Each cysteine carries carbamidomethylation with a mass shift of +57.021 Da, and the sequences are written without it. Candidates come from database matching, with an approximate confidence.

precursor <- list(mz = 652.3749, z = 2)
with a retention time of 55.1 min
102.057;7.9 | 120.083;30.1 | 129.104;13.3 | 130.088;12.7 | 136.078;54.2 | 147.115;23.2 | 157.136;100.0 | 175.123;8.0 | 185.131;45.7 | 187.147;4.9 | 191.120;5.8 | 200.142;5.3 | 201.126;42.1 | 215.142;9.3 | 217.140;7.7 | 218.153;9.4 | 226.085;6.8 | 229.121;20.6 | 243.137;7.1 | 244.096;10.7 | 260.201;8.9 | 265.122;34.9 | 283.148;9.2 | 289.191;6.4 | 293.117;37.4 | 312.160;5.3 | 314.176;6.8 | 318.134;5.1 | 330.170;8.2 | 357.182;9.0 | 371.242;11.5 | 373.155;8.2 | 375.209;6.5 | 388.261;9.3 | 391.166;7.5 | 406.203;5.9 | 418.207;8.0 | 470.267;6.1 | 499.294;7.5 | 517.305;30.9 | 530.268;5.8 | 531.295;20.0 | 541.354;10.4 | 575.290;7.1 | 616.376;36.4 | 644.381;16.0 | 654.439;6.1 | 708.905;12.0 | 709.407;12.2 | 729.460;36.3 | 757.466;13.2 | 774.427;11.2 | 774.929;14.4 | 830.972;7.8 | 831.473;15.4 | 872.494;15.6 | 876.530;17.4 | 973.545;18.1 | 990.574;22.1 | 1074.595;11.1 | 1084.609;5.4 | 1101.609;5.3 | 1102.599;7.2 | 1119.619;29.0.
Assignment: AIENFLVEQIK [very high]
Modifications: none; Formula: C60H98N14O18; Backbone bonds with an ion: 9 of 10; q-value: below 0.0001; Source protein: Mga helix-turn-helix domain-containing protein (CKN69_06380, A0A2R8A2X8); Protein positions: 412-422; Protein's organism: Carnobacterium divergens; Neutral mass: 1302.735 Da
Annotated peaks: 102.057 imm E, 120.083 imm F, 129.104 y1-H2O+, 130.088 y1-NH3+, 147.115 y1+, 157.136 a2+, 185.131 b2+, 215.142 int. IE-CO, 226.085 int. EN-H2O, 243.137 int. IE, 244.096 int. EN, 260.201 y2+, 314.176 b3+, 357.182 int. IEN, 373.155 int. ENF-H2O, 375.209 int. NFL, 388.261 y3+, 391.166 int. ENF, 470.267 int. LVEQ, 499.294 y4-H2O+, 517.305 y4+, 575.290 b5+, 616.376 y5+, 729.460 y6+, 876.530 y7+, 973.545 y8-NH3+, 990.574 y8+, 1101.609 y9-H2O+, 1102.599 y9-NH3+, 1119.619 y9+
Probable second peptide in the scan: DLTTDLIINER (2+, m/z 651.86): 175.123 y1+, 229.121 b2+, 330.170 b3+, 418.207 y3+, 531.295 y4+, 644.381 y5+, 757.466 y6+, 872.494 y7+, 1074.595 y9+

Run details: Sample details: material: bacterial cells; medium: meat simulation medium; time: exponential growth phase. enzyme=trypsin. Instrument: Q Exactive HF-X; fragmentation: HCD.